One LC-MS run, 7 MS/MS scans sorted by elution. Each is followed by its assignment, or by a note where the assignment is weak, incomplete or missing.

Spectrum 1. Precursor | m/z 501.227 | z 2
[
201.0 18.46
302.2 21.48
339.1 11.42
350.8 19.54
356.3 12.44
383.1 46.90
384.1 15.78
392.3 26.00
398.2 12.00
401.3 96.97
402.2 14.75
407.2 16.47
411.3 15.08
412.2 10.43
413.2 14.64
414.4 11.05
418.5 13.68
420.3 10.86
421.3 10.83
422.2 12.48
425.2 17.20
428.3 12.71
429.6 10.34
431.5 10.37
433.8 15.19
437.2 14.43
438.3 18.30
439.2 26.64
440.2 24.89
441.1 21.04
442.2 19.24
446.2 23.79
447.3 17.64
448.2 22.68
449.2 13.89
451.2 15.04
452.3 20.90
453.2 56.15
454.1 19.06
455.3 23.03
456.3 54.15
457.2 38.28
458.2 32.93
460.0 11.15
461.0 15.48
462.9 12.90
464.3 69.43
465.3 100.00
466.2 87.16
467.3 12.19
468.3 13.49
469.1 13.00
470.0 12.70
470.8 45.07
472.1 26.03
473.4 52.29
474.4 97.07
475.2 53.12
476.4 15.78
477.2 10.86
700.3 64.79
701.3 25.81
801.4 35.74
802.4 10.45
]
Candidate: TVTPAY(ph)NR
How sure: weak, 40%
Could also be: none
Labelled peaks:
[
201.0 18.46 = b2
302.2 21.48 = b3
339.1 11.42 = ?
350.8 19.54 = ?
356.3 12.44 = ?
383.1 46.90 = ?
384.1 15.78 = ?
392.3 26.00 = ?
398.2 12.00 = ?
401.3 96.97 = y6++
402.2 14.75 = ?
407.2 16.47 = ?
411.3 15.08 = ?
412.2 10.43 = ?
413.2 14.64 = ?
414.4 11.05 = ?
418.5 13.68 = ?
420.3 10.86 = ?
421.3 10.83 = ?
422.2 12.48 = ?
425.2 17.20 = ?
428.3 12.71 = ?
429.6 10.34 = ?
431.5 10.37 = ?
433.8 15.19 = ?
437.2 14.43 = ?
438.3 18.30 = ?
439.2 26.64 = ?
440.2 24.89 = ?
441.1 21.04 = ?
442.2 19.24 = ?
446.2 23.79 = ?
447.3 17.64 = ?
448.2 22.68 = ?
449.2 13.89 = ?
451.2 15.04 = ?
452.3 20.90 = b5-H2O
453.2 56.15 = ?
454.1 19.06 = ?
455.3 23.03 = ?
456.3 54.15 = ?
457.2 38.28 = ?
458.2 32.93 = ?
460.0 11.15 = ?
461.0 15.48 = ?
462.9 12.90 = ?
464.3 69.43 = ?
465.3 100.00 = ?
466.2 87.16 = ?
467.3 12.19 = ?
468.3 13.49 = ?
469.1 13.00 = ?
470.0 12.70 = ?
470.8 45.07 = ?
472.1 26.03 = ?
473.4 52.29 = ?
474.4 97.07 = ?
475.2 53.12 = ?
476.4 15.78 = ?
477.2 10.86 = ?
700.3 64.79 = y5
701.3 25.81 = y5 isotope
801.4 35.74 = y6
802.4 10.45 = y6 isotope
]

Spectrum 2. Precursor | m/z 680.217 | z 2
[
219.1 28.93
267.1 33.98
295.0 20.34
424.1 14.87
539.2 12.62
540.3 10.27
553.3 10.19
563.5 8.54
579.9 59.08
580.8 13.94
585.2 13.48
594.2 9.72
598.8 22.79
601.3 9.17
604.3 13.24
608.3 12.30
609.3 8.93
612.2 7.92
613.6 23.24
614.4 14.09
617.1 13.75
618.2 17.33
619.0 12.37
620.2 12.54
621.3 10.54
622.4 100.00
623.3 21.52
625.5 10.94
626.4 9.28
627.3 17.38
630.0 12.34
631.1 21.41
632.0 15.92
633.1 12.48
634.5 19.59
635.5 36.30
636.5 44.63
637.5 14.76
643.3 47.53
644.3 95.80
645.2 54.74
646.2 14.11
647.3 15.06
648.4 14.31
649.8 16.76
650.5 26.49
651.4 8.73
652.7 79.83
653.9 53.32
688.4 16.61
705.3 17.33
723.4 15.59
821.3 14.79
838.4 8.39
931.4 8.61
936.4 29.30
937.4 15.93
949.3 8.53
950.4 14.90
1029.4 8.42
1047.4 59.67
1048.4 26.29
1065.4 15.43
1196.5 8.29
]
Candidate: YMEDST(ph)Y(ph)YK
How sure: weak, 50%
Could also be: YMEDST(ph)YY(ph)K, very weak, 30%; YMEDS(ph)TY(ph)YK, very weak, 10%; YMEDSTY(ph)Y(ph)K, very weak, 10%
The site of the modification is ambiguous.
Labelled peaks, taking the likeliest candidate:
[
219.1 28.93 = ?
267.1 33.98 = a2
295.0 20.34 = b2
424.1 14.87 = b3
539.2 12.62 = b4
540.3 10.27 = ?
553.3 10.19 = y3
563.5 8.54 = ?
579.9 59.08 = ?
580.8 13.94 = ?
585.2 13.48 = ?
594.2 9.72 = ?
598.8 22.79 = y8++
601.3 9.17 = ?
604.3 13.24 = ?
608.3 12.30 = b5-H2O
609.3 8.93 = ?
612.2 7.92 = ?
613.6 23.24 = ?
614.4 14.09 = ?
617.1 13.75 = ?
618.2 17.33 = ?
619.0 12.37 = ?
620.2 12.54 = ?
621.3 10.54 = ?
622.4 100.00 = ?
623.3 21.52 = ?
625.5 10.94 = ?
626.4 9.28 = ?
627.3 17.38 = ?
630.0 12.34 = ?
631.1 21.41 = p-H3PO4++
632.0 15.92 = ?
633.1 12.48 = ?
634.5 19.59 = ?
635.5 36.30 = ?
636.5 44.63 = y4-H3PO4
637.5 14.76 = y4-H3PO4 isotope
643.3 47.53 = ?
644.3 95.80 = ?
645.2 54.74 = ?
646.2 14.11 = ?
647.3 15.06 = ?
648.4 14.31 = ?
649.8 16.76 = ?
650.5 26.49 = ?
651.4 8.73 = ?
652.7 79.83 = ?
653.9 53.32 = ?
688.4 16.61 = ?
705.3 17.33 = ?
723.4 15.59 = y5-H3PO4
821.3 14.79 = y5
838.4 8.39 = y6-H3PO4
931.4 8.61 = ?
936.4 29.30 = y6
937.4 15.93 = y6 isotope
949.3 8.53 = ?
950.4 14.90 = ?
1029.4 8.42 = ?
1047.4 59.67 = ?
1048.4 26.29 = ?
1065.4 15.43 = y7
1196.5 8.29 = y8
]

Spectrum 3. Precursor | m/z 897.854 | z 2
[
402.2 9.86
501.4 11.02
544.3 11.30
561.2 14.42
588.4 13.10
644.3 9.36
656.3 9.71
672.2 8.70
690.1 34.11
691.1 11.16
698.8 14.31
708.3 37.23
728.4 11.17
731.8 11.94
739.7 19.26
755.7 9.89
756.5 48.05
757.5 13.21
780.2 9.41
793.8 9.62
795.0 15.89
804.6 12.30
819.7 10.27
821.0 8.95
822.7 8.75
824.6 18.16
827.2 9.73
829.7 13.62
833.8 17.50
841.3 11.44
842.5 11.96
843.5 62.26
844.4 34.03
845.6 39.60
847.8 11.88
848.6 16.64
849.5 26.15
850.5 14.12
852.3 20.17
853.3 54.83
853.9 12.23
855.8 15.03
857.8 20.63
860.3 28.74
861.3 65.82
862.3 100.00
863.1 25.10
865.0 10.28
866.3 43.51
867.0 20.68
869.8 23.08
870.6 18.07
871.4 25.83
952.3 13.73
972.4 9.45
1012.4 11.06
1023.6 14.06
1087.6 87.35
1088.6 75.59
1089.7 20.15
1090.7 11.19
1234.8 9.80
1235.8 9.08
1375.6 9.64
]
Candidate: SDDY(ph)M(ox)PM(ox)SPASVSAPK
How sure: strong, 95%
Could also be: none
Labelled peaks:
[
402.2 9.86 = y4
501.4 11.02 = y5
544.3 11.30 = ?
561.2 14.42 = b4
588.4 13.10 = y6
644.3 9.36 = ?
656.3 9.71 = ?
672.2 8.70 = ?
690.1 34.11 = b5-H2O
691.1 11.16 = b5-H2O isotope
698.8 14.31 = ?
708.3 37.23 = b5
728.4 11.17 = ?
731.8 11.94 = ?
739.7 19.26 = ?
755.7 9.89 = ?
756.5 48.05 = y8
757.5 13.21 = y8 isotope
780.2 9.41 = ?
793.8 9.62 = ?
795.0 15.89 = ?
804.6 12.30 = ?
819.7 10.27 = ?
821.0 8.95 = ?
822.7 8.75 = ?
824.6 18.16 = ?
827.2 9.73 = ?
829.7 13.62 = ?
833.8 17.50 = ?
841.3 11.44 = ?
842.5 11.96 = ?
843.5 62.26 = y9
844.4 34.03 = y9 isotope
845.6 39.60 = ?
847.8 11.88 = ?
848.6 16.64 = ?
849.5 26.15 = ?
850.5 14.12 = ?
852.3 20.17 = ?
853.3 54.83 = ?
853.9 12.23 = ?
855.8 15.03 = ?
857.8 20.63 = ?
860.3 28.74 = ?
861.3 65.82 = ?
862.3 100.00 = ?
863.1 25.10 = ?
865.0 10.28 = ?
866.3 43.51 = ?
867.0 20.68 = ?
869.8 23.08 = ?
870.6 18.07 = ?
871.4 25.83 = ?
952.3 13.73 = b7
972.4 9.45 = ?
1012.4 11.06 = ?
1023.6 14.06 = ?
1087.6 87.35 = y11
1088.6 75.59 = y11 isotope
1089.7 20.15 = ?
1090.7 11.19 = ?
1234.8 9.80 = y12
1235.8 9.08 = y12 isotope
1375.6 9.64 = b12-H2O
]

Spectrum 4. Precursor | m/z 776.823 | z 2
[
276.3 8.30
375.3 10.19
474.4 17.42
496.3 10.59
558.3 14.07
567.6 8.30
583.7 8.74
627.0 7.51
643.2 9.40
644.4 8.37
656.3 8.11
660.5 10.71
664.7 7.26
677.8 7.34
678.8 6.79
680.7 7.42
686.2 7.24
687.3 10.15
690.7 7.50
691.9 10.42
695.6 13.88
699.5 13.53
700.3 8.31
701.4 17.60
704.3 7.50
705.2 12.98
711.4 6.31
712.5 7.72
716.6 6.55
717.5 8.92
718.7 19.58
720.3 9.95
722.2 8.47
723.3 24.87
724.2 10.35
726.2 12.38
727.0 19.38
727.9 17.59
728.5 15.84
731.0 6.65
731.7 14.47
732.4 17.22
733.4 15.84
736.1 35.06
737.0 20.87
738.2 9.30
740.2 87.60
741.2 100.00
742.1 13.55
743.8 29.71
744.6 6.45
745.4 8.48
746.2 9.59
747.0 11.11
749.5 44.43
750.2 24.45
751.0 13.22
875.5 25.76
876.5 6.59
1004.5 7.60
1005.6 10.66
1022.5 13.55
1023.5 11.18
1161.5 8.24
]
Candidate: QADSEM(ox)TGY(ph)VVTR
How sure: strong, 85%
Could also be: none
Labelled peaks:
[
276.3 8.30 = y2
375.3 10.19 = y3
474.4 17.42 = y4
496.3 10.59 = ?
558.3 14.07 = ?
567.6 8.30 = ?
583.7 8.74 = ?
627.0 7.51 = ?
643.2 9.40 = ?
644.4 8.37 = ?
656.3 8.11 = ?
660.5 10.71 = ?
664.7 7.26 = ?
677.8 7.34 = ?
678.8 6.79 = ?
680.7 7.42 = ?
686.2 7.24 = ?
687.3 10.15 = ?
690.7 7.50 = ?
691.9 10.42 = ?
695.6 13.88 = ?
699.5 13.53 = y5-H2O
700.3 8.31 = ?
701.4 17.60 = ?
704.3 7.50 = ?
705.2 12.98 = ?
711.4 6.31 = ?
712.5 7.72 = ?
716.6 6.55 = ?
717.5 8.92 = y5
718.7 19.58 = ?
720.3 9.95 = ?
722.2 8.47 = ?
723.3 24.87 = ?
724.2 10.35 = ?
726.2 12.38 = ?
727.0 19.38 = ?
727.9 17.59 = ?
728.5 15.84 = ?
731.0 6.65 = ?
731.7 14.47 = ?
732.4 17.22 = ?
733.4 15.84 = ?
736.1 35.06 = ?
737.0 20.87 = ?
738.2 9.30 = ?
740.2 87.60 = ?
741.2 100.00 = ?
742.1 13.55 = ?
743.8 29.71 = ?
744.6 6.45 = ?
745.4 8.48 = ?
746.2 9.59 = ?
747.0 11.11 = ?
749.5 44.43 = ?
750.2 24.45 = ?
751.0 13.22 = ?
875.5 25.76 = y7
876.5 6.59 = y7 isotope
1004.5 7.60 = y8-H2O
1005.6 10.66 = ?
1022.5 13.55 = y8
1023.5 11.18 = y8 isotope
1161.5 8.24 = b10-NH3
]

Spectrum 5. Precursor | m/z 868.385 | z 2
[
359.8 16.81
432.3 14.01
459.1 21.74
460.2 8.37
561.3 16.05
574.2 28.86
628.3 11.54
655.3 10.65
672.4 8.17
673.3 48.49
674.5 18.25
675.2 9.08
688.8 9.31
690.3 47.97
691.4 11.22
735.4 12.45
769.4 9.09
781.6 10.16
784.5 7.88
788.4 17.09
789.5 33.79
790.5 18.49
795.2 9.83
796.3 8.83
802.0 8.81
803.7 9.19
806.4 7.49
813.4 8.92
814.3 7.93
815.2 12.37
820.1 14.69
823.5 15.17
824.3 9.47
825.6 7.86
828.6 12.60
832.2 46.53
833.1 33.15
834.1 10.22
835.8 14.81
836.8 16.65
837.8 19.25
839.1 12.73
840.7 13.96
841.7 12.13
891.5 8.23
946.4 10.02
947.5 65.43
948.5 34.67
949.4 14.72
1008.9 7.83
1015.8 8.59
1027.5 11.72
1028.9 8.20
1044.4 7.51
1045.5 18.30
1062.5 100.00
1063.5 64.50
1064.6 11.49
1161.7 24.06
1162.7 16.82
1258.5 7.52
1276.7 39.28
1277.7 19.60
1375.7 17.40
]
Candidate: none found

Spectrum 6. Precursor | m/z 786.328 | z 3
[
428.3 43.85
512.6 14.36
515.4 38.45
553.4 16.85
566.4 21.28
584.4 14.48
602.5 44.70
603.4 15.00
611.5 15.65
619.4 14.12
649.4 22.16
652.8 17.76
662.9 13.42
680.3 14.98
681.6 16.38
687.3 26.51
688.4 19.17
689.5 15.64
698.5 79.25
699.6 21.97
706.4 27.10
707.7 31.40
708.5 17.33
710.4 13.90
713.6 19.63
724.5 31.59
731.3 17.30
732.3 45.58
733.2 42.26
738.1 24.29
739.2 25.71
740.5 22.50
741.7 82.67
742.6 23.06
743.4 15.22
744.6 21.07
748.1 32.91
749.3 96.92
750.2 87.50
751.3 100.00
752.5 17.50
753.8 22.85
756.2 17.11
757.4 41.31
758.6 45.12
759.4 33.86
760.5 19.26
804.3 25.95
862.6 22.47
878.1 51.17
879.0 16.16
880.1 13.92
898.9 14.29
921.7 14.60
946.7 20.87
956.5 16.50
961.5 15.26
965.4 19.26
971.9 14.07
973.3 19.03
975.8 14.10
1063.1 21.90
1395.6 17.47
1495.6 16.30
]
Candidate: APYTC[+58.0055]GGDSDQY[+79.9663]VLM[+15.9949]SSPVGR
How sure: weak, 50%
Could also be: APY[+79.9663]TC[+58.0055]GGDSDQYVLM[+15.9949]SSPVGR, very weak, 20%; APYTC[+58.0055]GGDS[+79.9663]DQYVLM[+15.9949]SSPVGR, very weak, 15%; APYT[+79.9663]C[+58.0055]GGDSDQYVLM[+15.9949]SSPVGR, very weak, 5%
The site of the modification is ambiguous.
Labelled peaks, taking the likeliest candidate:
[
428.3 43.85 = y4
512.6 14.36 = ?
515.4 38.45 = y5
553.4 16.85 = ?
566.4 21.28 = ?
584.4 14.48 = y6-H2O
602.5 44.70 = y6
603.4 15.00 = y6 isotope
611.5 15.65 = ?
619.4 14.12 = ?
649.4 22.16 = ?
652.8 17.76 = ?
662.9 13.42 = ?
680.3 14.98 = a7
681.6 16.38 = ?
687.3 26.51 = ?
688.4 19.17 = ?
689.5 15.64 = ?
698.5 79.25 = b12++
699.6 21.97 = ?
706.4 27.10 = ?
707.7 31.40 = ?
708.5 17.33 = ?
710.4 13.90 = ?
713.6 19.63 = ?
724.5 31.59 = y12++
731.3 17.30 = y7-H2O
732.3 45.58 = ?
733.2 42.26 = ?
738.1 24.29 = ?
739.2 25.71 = ?
740.5 22.50 = ?
741.7 82.67 = ?
742.6 23.06 = ?
743.4 15.22 = ?
744.6 21.07 = ?
748.1 32.91 = b13++
749.3 96.92 = y7
750.2 87.50 = ?
751.3 100.00 = ?
752.5 17.50 = ?
753.8 22.85 = ?
756.2 17.11 = ?
757.4 41.31 = ?
758.6 45.12 = ?
759.4 33.86 = ?
760.5 19.26 = ?
804.3 25.95 = ?
862.6 22.47 = y8
878.1 51.17 = b15++
879.0 16.16 = ?
880.1 13.92 = ?
898.9 14.29 = ?
921.7 14.60 = ?
946.7 20.87 = ?
956.5 16.50 = b17-H2O++
961.5 15.26 = y9
965.4 19.26 = b17++
971.9 14.07 = ?
973.3 19.03 = ?
975.8 14.10 = ?
1063.1 21.90 = ?
1395.6 17.47 = ?
1495.6 16.30 = b13
]

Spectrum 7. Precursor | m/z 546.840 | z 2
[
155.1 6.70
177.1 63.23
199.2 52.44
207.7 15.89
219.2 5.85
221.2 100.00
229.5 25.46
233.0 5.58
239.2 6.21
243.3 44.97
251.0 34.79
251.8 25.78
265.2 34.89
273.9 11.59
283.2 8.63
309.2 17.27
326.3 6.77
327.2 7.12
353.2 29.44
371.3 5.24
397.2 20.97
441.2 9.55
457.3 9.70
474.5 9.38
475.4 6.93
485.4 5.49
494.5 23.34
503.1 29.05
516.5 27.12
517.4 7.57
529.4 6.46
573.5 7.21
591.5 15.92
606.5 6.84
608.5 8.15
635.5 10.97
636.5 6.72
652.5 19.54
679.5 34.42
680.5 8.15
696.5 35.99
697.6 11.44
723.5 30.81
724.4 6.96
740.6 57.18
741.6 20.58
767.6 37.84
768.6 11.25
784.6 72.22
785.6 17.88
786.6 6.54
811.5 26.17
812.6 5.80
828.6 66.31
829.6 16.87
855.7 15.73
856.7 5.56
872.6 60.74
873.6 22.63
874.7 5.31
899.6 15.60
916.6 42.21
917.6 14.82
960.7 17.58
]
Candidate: none found

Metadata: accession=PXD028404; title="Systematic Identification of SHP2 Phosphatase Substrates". The sample originates from Homo sapiens. Recorded for this sample: strain: HEK293 SHP2 knockout; material: cells; genotype: wild-type SHP2; treatment: EGF; extract: global, PT66 phosphotyrosine antibody and PolyMAC enrichment. Protease: trypsin. Data were collected with CID fragmentation on LTQ Orbitrap Velos. Fragment m/z values are accurate only to about 0.5.